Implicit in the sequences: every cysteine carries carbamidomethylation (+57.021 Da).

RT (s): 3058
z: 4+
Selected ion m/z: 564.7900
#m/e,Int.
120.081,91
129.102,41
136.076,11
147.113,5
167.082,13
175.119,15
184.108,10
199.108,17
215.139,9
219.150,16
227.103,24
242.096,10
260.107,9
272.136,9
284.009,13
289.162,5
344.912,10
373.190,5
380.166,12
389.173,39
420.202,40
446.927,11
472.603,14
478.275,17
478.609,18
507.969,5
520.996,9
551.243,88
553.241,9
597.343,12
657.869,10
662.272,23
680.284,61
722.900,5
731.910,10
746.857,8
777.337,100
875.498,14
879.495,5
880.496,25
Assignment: QMIKINFKLTN[Deamidated]FPEMMNR - 0.45; or QMIKIN[Deamidated]FKLTNFPEMMNR - 0.40
From protein: COP9 signalosome complex subunit 2 (COPS2, P61201)
Residues: 74-91
Protein's organism: Homo sapiens
Marked peaks (top candidate): 175.119: y1; 289.162: y2; 420.202: y3; 551.243: y4; 680.284: y5; 777.337: y6; 389.173: y6^2+; 260.107: b2; 373.190: b3; 272.136: y2-NH3; 662.272: y5-H2O; 380.166: y6-H2O^2+; 242.096: b2-H2O; 597.343: b5-NH3; 657.869: b11-H2O^2+; 199.108: int PE-CO; 215.139: int LT; 227.103: int PE; 120.081: imm F

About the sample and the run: The sample was obtained from Homo sapiens. Cleavage enzyme: trypsin. For these spectra the fragmentation method was HCD.